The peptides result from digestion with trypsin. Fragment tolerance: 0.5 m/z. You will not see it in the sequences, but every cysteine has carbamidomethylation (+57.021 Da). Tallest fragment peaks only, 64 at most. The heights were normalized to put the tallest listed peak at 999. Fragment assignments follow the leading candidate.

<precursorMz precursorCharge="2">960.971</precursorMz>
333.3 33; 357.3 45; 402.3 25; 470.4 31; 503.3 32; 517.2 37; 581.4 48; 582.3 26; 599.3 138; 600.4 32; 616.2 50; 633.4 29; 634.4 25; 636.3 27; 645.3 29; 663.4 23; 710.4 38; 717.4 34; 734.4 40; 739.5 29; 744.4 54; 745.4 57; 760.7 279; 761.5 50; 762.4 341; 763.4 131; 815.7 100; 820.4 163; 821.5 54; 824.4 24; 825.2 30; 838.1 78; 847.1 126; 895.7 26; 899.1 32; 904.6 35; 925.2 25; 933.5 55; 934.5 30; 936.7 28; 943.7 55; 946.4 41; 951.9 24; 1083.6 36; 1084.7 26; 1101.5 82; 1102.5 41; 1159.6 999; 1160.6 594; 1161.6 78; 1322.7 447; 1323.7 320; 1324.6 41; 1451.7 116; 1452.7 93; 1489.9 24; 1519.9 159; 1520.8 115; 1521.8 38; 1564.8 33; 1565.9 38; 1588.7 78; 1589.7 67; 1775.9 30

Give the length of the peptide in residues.
Length: 16 residues.

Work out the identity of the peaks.
333.3 y2 +WK | 503.3 y4 +AV | 763.4 y6 +ME | 820.4 y7 +G | 933.5 y8 +L | 1159.6 y10 +PE | 1322.7 y11 +Y | 1451.7 y12 +E | 1564.8 y13 +L | 847.1 y14^2 +Q | 357.3 b3 +VEQ | 470.4 b4 +L | 599.3 b5 +E | 762.4 b6 +Y | 1101.5 b9 +PEL | 1588.7 b14 | 581.4 b5-18 | 744.4 b6-18 | 1083.6 b9-18 | 734.4 a6 | 600.4 b5 M+1 | 821.5 y7 M+1 | 934.5 y8 M+1 | 1102.5 b9 M+1 | 1160.6 y10 M+1 | 1323.7 y11 M+1 | 1452.7 y12 M+1 | 1565.9 y13 M+1 | 1589.7 b14 M+1

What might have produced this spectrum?
VEQLEYPELGMEAVWK (prob. 99%)

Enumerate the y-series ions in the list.
y2, y4, y6, y7, y8, y10, y11, y12, y13 and y14.

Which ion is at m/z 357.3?
m/z 357.3 corresponds to b3, i.e. the first 3 residues (VEQ), charge 1+.

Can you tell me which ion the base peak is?
At m/z 1159.6 the ion is y10, which denotes the last 10 residues (PELGMEAVWK), charge 1+.